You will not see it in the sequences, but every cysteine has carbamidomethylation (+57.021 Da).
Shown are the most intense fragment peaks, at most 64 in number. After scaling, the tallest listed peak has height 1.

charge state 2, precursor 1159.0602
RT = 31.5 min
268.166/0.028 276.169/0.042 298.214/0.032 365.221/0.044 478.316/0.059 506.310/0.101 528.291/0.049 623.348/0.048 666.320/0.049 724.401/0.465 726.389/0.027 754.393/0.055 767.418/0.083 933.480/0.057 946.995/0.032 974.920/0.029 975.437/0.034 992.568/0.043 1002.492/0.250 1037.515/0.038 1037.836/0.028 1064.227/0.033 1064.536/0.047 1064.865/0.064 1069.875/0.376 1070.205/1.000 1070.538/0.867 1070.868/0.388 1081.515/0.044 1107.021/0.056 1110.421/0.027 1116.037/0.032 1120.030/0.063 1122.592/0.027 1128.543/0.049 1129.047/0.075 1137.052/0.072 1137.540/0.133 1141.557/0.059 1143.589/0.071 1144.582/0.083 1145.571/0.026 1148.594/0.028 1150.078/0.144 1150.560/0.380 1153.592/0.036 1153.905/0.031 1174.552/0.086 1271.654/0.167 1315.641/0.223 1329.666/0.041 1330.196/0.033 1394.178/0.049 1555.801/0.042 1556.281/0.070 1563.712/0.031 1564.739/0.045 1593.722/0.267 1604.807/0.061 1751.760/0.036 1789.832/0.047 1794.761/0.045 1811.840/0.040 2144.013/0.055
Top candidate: AILAHPEFIEGDYDTSFLTR, carrying a sodium ion in place of a proton (+21.982 Da) at an undetermined site (0.40) / something unlisted (0.60)
Measured neutral mass: 2316.106 Da
Annotated peaks: 724.401: y6, 1150.560: precursor-17^2+, 1593.722: b14, 1002.492: y8, 1315.641: b12, 506.310: b5, 1174.552: y10, 1144.582: b10 13C, 1143.589: b10, 478.316: a5, 754.393: b7, 623.348: y5, 1794.761: y15-17, 276.169: y2, 1811.840: y15, 298.214: b3, 1563.712: y13, 974.920: y16^2+

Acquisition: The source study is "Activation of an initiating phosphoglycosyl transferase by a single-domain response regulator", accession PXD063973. The biological material was derived from Myxococcus xanthus DK 1622. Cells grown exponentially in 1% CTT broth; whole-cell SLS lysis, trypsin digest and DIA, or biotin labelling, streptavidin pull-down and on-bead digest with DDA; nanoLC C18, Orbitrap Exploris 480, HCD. Sample conditions: strain: DK1622 background; material: cells. Digestion enzyme: trypsin. Tandem mass spectra were obtained on Orbitrap Exploris 480 by means of HCD fragmentation.